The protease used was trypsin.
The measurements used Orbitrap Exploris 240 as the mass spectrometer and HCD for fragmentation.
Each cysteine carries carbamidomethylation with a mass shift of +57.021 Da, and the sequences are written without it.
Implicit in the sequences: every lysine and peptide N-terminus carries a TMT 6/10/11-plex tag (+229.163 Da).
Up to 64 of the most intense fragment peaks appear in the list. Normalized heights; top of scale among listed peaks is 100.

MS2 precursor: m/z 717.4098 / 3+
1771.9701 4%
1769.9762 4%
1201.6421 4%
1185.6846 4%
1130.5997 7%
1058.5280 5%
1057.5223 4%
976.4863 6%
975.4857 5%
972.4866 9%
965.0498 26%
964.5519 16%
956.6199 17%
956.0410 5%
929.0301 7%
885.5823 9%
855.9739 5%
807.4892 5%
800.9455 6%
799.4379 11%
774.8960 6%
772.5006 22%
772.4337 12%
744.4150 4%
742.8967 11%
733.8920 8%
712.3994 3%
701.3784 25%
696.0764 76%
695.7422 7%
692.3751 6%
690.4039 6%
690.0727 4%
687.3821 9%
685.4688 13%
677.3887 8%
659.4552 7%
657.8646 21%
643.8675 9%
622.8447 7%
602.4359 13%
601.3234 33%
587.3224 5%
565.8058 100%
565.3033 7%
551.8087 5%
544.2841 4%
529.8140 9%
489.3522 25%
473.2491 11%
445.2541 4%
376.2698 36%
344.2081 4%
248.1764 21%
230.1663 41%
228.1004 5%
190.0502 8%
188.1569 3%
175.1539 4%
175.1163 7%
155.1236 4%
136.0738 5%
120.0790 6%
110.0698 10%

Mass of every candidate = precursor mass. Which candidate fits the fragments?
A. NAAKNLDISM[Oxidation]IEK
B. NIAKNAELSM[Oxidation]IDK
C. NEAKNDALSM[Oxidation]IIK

NEAKNDALSM[Oxidation]IIK (C). How many b and y ions does each candidate match? 3 for A, 3 for B and 13 for C.

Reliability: confident
Ions assigned:
  230.1663 cleaved tag
  344.2081 b1
  376.2698 y1
  445.2541 a2
  473.2491 b2
  489.3522 y2
  544.2841 b3
  565.8058 b6(2+)
  587.3224 internal KND
  601.3234 b7(2+)
  602.4359 y3
  657.8646 b8(2+)
  685.4688 y4-CH4SO
  692.3751 b9-H2O(2+)
  696.0764 parent-CH4SO(3+)
  701.3784 b9(2+)
  772.5006 y5-CH4SO
  774.8960 b10(2+)
  885.5823 y6-CH4SO
  956.6199 y7-CH4SO
  1130.5997 b6
  1185.6846 y9-CH4SO
  1201.6421 b7